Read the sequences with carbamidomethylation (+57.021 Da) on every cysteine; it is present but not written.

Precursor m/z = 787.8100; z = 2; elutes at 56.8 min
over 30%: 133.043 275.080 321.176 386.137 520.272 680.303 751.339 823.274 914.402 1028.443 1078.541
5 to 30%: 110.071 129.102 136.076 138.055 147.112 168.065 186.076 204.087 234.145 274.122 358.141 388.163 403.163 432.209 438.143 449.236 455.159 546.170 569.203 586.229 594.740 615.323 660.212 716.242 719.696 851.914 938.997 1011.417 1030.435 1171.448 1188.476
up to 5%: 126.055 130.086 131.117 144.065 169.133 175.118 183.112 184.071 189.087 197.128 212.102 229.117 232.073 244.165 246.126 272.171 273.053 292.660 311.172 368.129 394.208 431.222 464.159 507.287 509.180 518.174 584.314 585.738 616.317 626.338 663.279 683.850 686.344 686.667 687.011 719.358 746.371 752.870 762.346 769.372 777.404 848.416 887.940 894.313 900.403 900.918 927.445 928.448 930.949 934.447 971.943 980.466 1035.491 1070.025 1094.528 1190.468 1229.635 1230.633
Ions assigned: 147.11: y(1)+ | 234.15: y(2)+ | 321.18: y(3)+ | 449.24: y(4)+ | 520.27: y(5)+ | 680.30: y(6)+ | 751.34: y(7)+ | 914.40: y(8)+ | 129.10: y(1)-H2O+ | 130.09: y(1)-NH3+ | 431.22: y(4)-H2O+ | 432.21: y(4)-NH3+ | 663.28: y(6)-NH3+ | 133.04: a(1)+ | 136.08: Imm-Y
What it could be:
#1 CDQCPYACAQSSK, probability 90%
Mods: only the fixed ones; Formula: C61H95N19O24S3; Matched intensity: 38%; Cleavages seen: 8 of 12; Protein match: Zinc finger protein 296 (ZNF296, Q8WUU4); Species: Homo sapiens

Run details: The sample material stems from Homo sapiens. Conditions of this sample: strain: U2OS; treatment: untreated; time: 0 h; extract: His10-SUMO-2 conjugate purification (denaturing). The peptide ions were fragmented by HCD.